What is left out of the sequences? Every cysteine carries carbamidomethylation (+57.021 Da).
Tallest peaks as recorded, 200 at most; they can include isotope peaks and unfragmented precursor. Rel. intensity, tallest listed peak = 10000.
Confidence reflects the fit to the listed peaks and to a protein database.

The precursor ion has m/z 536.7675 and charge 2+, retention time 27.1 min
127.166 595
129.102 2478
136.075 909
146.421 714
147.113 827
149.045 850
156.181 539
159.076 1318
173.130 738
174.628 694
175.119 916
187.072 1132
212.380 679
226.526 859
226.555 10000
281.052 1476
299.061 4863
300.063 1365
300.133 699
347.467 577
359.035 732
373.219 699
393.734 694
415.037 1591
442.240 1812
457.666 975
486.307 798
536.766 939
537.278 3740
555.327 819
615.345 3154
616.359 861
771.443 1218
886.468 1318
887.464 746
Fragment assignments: 175.119 is y1+, 373.219 is y3+, 486.307 is y4+, 615.345 is y5+, 771.443 is y7+, 886.468 is y8+, 187.072 is b2+, 159.076 is a2+, 536.766 is p++, 887.464 is y8+ iso1
Peptide: GEDGVEITPR 0.99
PTMs: none; Elemental formula: C44H73N13O18; Monoisotopic mass: 1071.5197 Da; Precursor error: +0.7 ppm; Intensity explained: 23%; Bonds covered: 6 of 9; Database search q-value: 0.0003

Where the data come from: The biological material was derived from Fomitopsis pinicola. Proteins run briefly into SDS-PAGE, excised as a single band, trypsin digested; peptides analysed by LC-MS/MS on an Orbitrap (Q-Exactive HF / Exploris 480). Protease: trypsin. What were the spectra measured on? Orbitrap Exploris 480.